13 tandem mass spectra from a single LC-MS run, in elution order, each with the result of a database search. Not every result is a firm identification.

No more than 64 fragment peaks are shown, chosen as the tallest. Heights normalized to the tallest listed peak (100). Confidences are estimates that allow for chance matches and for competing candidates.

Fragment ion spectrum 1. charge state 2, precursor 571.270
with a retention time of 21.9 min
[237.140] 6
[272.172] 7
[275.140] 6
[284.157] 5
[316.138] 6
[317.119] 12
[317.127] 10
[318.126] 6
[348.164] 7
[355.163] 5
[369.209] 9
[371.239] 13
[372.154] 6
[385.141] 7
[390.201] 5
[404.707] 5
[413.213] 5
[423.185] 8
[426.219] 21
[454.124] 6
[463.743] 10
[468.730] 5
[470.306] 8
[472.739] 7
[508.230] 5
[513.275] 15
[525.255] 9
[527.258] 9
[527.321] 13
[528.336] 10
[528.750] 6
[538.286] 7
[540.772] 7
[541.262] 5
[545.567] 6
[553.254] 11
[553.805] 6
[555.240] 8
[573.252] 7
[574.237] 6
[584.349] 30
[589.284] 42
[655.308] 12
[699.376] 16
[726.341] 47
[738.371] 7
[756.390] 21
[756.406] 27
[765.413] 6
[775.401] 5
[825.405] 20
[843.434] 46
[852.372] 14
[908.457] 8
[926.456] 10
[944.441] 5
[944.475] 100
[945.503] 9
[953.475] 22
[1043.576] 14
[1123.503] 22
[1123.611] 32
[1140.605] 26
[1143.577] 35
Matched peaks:
426.219,y3
589.284,y4
726.341,y5
825.405,y6
413.213,y6^2+
953.475,y7
317.127,b3
553.254,b5
355.163,y5-17^2+
525.255,a5
Peptide call: GMQVHYHNR
Reliability: 99%
Elemental formula: C48H72N18O13S
Calculated monoisotopic mass: 1140.5247 Da
Cleavage: one end was not made by the enzyme
Order not fixed by the main ion series: G1-M2, H7-R9

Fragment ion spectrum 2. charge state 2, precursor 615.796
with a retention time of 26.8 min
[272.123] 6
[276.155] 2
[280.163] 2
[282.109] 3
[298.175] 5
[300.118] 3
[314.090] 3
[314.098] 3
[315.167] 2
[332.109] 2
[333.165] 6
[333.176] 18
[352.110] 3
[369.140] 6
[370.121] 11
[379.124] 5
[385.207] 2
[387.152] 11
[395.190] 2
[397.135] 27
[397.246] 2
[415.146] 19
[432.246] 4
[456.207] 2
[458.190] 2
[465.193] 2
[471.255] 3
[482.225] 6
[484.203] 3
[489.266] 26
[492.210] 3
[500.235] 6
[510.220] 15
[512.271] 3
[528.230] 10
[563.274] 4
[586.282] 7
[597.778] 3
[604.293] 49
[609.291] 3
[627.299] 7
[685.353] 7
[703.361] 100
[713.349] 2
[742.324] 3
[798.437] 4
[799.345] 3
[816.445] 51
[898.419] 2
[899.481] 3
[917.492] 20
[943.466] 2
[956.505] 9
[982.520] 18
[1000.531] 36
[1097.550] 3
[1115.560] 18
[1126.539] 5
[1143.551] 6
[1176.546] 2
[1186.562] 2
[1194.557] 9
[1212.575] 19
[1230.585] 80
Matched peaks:
276.155,y2
333.176,y3
432.246,y4
489.266,y5
604.293,y6
703.361,y7
816.445,y8
917.492,y9
1000.531,y10
1115.560,y11
314.098,b3
415.146,b4
528.230,b5
627.299,b6
742.324,b7
799.345,b8
898.419,b9
315.167,y3-18
471.255,y5-18
586.282,y6-18
685.353,y7-18
798.437,y8-18
899.481,y9-18
982.520,y10-18
1097.550,y11-18
397.135,b4-18
510.220,b5-18
609.291,b6-18
387.152,a4
500.235,a5
1230.585,precursor
272.123,internal VDG
280.163,internal T[Dehydrated]TI-18
282.109,internal DT[Dehydrated]T-18
298.175,internal T[Dehydrated]TI
300.118,internal DT[Dehydrated]T
385.207,internal IVDG
397.246,internal T[Dehydrated]TIV
Peptide call: DDT[Dehydrated]TIVDGVGEK
Reliability: 70%
Runners-up: DDTT[Dehydrated]IVDGVGEK [20%]
Positional isomers that this scan does not fully resolve.

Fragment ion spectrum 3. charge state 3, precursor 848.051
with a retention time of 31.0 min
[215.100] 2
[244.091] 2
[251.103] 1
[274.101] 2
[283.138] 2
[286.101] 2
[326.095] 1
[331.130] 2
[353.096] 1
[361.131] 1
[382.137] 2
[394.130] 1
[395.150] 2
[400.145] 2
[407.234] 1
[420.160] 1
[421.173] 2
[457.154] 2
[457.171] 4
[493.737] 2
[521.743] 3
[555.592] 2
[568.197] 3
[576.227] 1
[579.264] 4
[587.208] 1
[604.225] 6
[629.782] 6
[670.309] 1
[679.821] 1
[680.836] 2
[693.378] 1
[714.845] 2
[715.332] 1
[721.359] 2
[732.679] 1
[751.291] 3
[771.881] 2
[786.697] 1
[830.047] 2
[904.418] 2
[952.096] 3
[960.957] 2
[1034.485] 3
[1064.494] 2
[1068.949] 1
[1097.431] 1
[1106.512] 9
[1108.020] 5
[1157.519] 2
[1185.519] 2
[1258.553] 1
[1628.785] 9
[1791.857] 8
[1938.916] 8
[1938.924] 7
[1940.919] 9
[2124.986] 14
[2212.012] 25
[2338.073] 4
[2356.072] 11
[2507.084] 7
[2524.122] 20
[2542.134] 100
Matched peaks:
521.743,y10^2+
1157.519,y11
579.264,y11^2+
1258.553,y12
629.782,y12^2+
714.845,y14^2+
1628.785,y16
1791.857,y17
1938.916,y18
1034.485,y19^2+
2124.986,y20
2212.012,y21
1106.512,y21^2+
2356.072,y23
244.091,b3
331.130,b4
604.225,b7
751.291,b8
1185.519,b12
1068.949,b21^2+
670.309,y13-18^2+
960.957,y18-18^2+
2338.073,y23-18
400.145,b5-18
457.171,b6-18
576.227,a7
2542.134,precursor
274.101,internal EGS
421.173,internal SGEF
Peptide call: GEGSSGEFYSIAVTN[Deamidated]GHQQADTGTK
Reliability: 75%
Runners-up: GEGSSGEFYSIAVTNGHQ[Deamidated]QADTGTK [10%]; GEGSSGEFYSIAVTNGHQQ[Deamidated]ADTGTK [10%]
Positional isomers that this scan does not fully resolve.

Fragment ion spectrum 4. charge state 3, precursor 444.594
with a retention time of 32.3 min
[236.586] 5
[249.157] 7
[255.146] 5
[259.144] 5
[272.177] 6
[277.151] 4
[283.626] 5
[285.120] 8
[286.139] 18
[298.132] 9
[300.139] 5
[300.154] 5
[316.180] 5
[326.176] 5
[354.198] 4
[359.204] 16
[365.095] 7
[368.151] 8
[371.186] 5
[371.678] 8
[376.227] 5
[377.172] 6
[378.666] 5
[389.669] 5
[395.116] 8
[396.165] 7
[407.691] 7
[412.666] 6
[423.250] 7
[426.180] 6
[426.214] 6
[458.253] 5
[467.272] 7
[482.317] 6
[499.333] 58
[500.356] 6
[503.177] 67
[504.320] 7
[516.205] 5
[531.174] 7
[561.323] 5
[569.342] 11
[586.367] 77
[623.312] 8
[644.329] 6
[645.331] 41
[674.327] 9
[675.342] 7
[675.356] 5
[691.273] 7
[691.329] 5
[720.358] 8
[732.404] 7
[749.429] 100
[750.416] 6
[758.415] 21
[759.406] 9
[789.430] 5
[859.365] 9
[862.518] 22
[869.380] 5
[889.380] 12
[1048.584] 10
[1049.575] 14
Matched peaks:
499.333,y4
586.367,y5
749.429,y6
862.518,y7
467.272,y8^2+
1048.584,y9
482.317,y4-17
569.342,y5-17
732.404,y6-17
423.250,y7-17^2+
286.139,internal AVD
300.154,internal DAL
Peptide call: IAVDALYSPVKR
Reliability: 99%
Elemental formula: C61H102N16O17
Calculated monoisotopic mass: 1330.7609 Da
Cleavage: one end was not made by the enzyme
Order not fixed by the main ion series: I1-V3, P9-R12

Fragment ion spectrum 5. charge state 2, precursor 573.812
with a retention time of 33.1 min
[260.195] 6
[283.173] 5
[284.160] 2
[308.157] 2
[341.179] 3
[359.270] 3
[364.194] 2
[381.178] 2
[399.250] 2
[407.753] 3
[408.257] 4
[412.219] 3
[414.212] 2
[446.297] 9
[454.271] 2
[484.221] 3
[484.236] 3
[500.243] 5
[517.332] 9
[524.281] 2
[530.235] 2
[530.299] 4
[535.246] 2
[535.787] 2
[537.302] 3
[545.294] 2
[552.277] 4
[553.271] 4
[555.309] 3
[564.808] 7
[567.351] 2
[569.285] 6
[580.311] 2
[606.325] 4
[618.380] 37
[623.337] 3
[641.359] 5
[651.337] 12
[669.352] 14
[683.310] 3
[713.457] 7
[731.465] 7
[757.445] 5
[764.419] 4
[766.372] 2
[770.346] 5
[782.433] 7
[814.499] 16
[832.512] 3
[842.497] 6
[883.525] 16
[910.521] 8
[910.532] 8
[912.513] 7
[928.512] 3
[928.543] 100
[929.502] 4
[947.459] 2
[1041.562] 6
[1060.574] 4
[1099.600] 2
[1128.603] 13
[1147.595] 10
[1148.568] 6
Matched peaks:
260.195,y2
359.270,y3
446.297,y4
517.332,y5
618.380,y6
731.465,y7
814.499,y8
407.753,y8^2+
928.543,y9
530.299,y10^2+
713.457,y7-18
910.532,y9-18
1041.562,y10-18
683.310,b7-18
770.346,b8-18
564.808,precursor-18^2+
412.219,internal NT[Dehydrated]LT
Peptide call: SMNT[Dehydrated]LTASVIK
Reliability: 90%
Elemental formula: C49H87N13O16S
Calculated monoisotopic mass: 1145.6114 Da
Order not fixed by the main ion series: I10-K11

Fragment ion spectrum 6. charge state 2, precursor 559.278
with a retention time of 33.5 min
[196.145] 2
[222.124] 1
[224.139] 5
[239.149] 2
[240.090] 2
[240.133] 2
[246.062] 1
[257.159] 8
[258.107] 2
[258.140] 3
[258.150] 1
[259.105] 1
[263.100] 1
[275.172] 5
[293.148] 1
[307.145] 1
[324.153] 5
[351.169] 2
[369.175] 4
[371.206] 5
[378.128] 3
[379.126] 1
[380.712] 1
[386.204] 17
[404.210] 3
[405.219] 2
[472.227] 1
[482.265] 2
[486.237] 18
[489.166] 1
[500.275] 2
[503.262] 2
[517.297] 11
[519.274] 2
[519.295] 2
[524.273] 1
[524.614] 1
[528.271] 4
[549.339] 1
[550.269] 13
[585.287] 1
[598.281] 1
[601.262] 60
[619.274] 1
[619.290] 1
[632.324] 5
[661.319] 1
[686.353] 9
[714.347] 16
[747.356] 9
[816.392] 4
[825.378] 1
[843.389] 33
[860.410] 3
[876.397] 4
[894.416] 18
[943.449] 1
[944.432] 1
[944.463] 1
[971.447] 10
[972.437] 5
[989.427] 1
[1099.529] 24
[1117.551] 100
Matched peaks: no assignments
Peptide call: unassigned

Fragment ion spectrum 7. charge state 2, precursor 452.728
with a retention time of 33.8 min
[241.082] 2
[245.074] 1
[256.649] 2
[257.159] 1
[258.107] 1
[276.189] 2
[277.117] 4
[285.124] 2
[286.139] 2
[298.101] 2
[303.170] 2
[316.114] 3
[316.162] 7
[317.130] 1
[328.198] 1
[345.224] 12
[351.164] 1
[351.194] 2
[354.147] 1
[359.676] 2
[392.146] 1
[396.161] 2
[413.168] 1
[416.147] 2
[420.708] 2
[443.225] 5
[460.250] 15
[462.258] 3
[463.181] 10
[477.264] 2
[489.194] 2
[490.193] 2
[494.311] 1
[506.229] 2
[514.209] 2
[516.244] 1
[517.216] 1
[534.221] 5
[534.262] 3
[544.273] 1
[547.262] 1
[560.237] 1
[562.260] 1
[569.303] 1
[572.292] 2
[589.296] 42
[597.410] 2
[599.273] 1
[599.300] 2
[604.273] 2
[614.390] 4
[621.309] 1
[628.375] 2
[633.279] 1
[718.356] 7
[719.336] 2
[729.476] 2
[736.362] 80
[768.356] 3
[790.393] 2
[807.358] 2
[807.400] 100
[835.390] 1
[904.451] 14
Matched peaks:
345.224,y3
460.250,y4
589.296,y5
736.362,y6
807.400,y7
316.162,b3
560.237,b5
257.159,y2-17
328.198,y3-17
443.225,y4-17
718.356,y6-18
719.336,y6-17
359.676,y6-18^2+
904.451,precursor
245.074,internal ED
277.117,internal FE
286.139,internal DAV
298.101,internal EDA-18
316.114,internal EDA
392.146,internal FED
463.181,internal AFED
Peptide call: PAFEDAVR
Reliability: 99%
Elemental formula: C40H61N11O13
Calculated monoisotopic mass: 903.4450 Da
Cleavage: one end was not made by the enzyme
Order not fixed by the main ion series: A6-R8

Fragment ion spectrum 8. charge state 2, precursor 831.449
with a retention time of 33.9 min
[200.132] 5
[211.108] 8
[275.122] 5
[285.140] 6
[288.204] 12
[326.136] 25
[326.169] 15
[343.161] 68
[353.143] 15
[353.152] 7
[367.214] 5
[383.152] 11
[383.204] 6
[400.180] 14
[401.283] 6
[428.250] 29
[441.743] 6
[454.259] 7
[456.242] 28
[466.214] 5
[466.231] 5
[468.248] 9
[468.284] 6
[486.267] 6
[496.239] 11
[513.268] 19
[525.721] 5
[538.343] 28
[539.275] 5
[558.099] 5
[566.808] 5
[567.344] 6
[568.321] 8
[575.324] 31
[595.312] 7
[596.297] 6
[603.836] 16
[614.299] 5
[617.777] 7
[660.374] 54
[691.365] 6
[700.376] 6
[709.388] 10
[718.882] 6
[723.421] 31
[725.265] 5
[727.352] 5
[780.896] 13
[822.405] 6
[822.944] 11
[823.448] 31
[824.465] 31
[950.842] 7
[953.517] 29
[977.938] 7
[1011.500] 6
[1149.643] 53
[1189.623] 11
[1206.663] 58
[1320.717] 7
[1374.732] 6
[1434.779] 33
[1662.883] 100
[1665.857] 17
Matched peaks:
288.204,y2
401.283,y3
538.343,y4
723.421,y6
824.465,y7
953.517,y8
1149.643,y10
575.324,y10^2+
1206.663,y11
603.836,y11^2+
660.374,y12^2+
1434.779,y13
343.161,b3
456.242,b4
513.268,b5
709.388,b7
468.248,y8-18^2+
566.808,y10-17^2+
1189.623,y11-17
595.312,y11-17^2+
211.108,b2-17
326.136,b3-17
496.239,b5-17
691.365,b7-18
428.250,a4
822.944,precursor-17^2+
326.169,internal PVE
400.180,internal NDLG
Peptide call: INDLGPVETNAHLLR
Reliability: 99%
Elemental formula: C72H120N22O23
Calculated monoisotopic mass: 1660.8897 Da
Cleavage: one end was not made by the enzyme
Order not fixed by the main ion series: I1-N2, P6-V7, N10-A11, L14-R15

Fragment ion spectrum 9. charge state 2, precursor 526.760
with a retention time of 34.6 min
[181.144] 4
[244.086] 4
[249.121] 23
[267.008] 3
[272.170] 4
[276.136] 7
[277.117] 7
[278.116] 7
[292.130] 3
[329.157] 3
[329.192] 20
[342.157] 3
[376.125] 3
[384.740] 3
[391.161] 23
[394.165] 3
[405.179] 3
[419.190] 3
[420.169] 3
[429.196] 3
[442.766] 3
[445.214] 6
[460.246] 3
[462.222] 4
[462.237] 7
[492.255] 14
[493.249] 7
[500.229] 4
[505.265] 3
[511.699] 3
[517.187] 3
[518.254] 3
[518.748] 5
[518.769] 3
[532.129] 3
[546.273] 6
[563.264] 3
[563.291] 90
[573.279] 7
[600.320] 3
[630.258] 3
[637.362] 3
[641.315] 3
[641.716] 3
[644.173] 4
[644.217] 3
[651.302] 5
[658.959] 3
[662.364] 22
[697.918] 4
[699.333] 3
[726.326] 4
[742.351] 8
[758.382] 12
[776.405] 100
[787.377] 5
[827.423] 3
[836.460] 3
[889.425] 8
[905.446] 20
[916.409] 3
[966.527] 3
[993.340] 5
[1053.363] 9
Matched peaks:
272.170,y2
329.192,y3
492.255,y4
563.291,y5
662.364,y6
776.405,y7
905.446,y8
277.117,b2
391.161,b3
249.121,a2
292.130,internal AYG
Peptide call: FENVAYGPR
Reliability: 99%
Elemental formula: C48H69N13O14
Calculated monoisotopic mass: 1051.5087 Da
Cleavage: one end was not made by the enzyme
Order not fixed by the main ion series: P8-R9

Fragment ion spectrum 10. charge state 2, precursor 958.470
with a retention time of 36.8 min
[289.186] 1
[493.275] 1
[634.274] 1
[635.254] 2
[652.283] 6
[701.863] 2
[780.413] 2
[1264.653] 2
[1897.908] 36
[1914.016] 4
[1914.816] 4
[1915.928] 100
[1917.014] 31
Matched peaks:
289.186,y3
493.275,y5
780.413,y8
1264.653,y13
652.283,b5
634.274,b5-18
635.254,b5-17
1915.928,precursor
Peptide call: QWAEHPTASQSTVGFAAK
Reliability: 60%

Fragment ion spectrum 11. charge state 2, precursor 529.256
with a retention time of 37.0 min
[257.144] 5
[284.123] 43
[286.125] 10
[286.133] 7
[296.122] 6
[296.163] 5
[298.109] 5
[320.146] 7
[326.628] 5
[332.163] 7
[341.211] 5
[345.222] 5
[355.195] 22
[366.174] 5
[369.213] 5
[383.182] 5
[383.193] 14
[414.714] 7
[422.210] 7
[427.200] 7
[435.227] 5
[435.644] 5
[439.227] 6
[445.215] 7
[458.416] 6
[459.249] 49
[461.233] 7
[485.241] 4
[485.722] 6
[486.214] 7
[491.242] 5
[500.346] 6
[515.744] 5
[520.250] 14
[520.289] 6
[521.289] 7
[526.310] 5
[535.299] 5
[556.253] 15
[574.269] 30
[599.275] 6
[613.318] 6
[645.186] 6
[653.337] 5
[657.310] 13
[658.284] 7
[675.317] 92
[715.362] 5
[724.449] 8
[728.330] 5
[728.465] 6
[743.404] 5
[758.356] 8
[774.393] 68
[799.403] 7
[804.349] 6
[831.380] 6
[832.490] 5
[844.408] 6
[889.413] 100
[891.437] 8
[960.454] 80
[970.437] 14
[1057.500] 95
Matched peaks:
459.249,y3
574.269,y4
675.317,y5
774.393,y6
889.413,y7
445.215,y7^2+
960.454,y8
284.123,b3
383.193,b4
599.275,b6
556.253,y4-18
657.310,y5-18
658.284,y5-17
728.330,b7-18
355.195,a4
520.250,precursor-18^2+
Peptide call: PADVTDFHR
Reliability: 99%
Elemental formula: C46H68N14O15
Calculated monoisotopic mass: 1056.4989 Da
Cleavage: one end was not made by the enzyme
Order not fixed by the main ion series: F7-R9

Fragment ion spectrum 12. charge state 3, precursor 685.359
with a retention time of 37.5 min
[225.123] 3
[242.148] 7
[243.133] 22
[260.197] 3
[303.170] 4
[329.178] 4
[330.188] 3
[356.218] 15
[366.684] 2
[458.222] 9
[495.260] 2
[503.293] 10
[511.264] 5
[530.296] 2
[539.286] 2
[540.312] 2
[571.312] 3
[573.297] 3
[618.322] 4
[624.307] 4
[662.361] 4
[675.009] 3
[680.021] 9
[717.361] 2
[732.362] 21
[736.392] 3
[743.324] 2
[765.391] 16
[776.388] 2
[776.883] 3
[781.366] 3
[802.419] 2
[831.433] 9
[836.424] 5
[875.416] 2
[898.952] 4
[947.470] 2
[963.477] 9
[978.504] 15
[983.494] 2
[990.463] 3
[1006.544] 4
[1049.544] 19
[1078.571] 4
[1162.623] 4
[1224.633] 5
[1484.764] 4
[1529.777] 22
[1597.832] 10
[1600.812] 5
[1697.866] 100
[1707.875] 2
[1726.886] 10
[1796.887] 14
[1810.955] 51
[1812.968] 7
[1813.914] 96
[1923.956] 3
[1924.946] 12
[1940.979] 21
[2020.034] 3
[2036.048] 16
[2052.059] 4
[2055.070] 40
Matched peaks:
260.197,y2
990.463,y9
1529.777,y14
765.391,y14^2+
1600.812,y15
1697.866,y16
1810.955,y17
243.133,b2
356.218,b3
225.123,b2-18
540.312,internal PNVTK
Peptide call: IELPAPNVTKPC[Carbamidomethyl]FGGPDLK with an M+1 precursor
Reliability: 35%

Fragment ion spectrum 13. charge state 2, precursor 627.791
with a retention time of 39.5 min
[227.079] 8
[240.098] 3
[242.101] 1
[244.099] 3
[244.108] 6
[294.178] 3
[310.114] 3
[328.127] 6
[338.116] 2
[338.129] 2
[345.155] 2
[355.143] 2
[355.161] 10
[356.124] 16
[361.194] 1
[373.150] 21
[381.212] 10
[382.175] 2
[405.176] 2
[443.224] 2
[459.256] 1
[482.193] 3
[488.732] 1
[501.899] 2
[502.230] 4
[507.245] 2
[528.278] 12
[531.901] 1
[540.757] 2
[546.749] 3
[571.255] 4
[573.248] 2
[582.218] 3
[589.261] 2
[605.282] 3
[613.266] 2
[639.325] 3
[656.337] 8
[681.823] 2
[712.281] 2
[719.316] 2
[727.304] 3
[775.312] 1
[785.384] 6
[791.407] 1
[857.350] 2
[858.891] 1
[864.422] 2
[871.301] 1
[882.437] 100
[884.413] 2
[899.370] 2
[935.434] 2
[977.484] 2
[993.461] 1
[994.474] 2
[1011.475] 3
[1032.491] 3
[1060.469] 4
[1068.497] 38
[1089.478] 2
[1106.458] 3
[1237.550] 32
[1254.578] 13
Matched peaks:
294.178,y2
381.212,y3
528.278,y4
656.337,y5
785.384,y6
882.437,y7
1011.475,y8
1068.497,y9
244.108,b2
373.150,b3
727.304,b6
864.422,y7-18
993.461,y8-18
355.143,b3-18
857.350,b7-17
345.155,a3
1254.578,precursor
355.161,internal PEQ
382.175,internal FSF
405.176,internal EQF
502.230,internal PEQF
589.261,internal PEQFS
994.474,y8-18 13C
Peptide call: WGEPEQFSFK
Reliability: 99%
Elemental formula: C60H79N13O17
Calculated monoisotopic mass: 1253.5717 Da
Cleavage: one end was not made by the enzyme
Order not fixed by the main ion series: F9-K10

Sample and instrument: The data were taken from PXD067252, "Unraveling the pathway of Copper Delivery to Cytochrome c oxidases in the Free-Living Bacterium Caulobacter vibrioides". The analysed material came from Caulobacter vibrioides NA1000. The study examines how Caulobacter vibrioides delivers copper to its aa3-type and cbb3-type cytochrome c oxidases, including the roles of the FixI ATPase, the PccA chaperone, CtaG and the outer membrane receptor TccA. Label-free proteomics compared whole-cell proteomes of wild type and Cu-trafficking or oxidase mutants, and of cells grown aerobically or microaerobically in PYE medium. The proteins were cleaved with trypsin. Acquisition instrument: timsTOF Pro.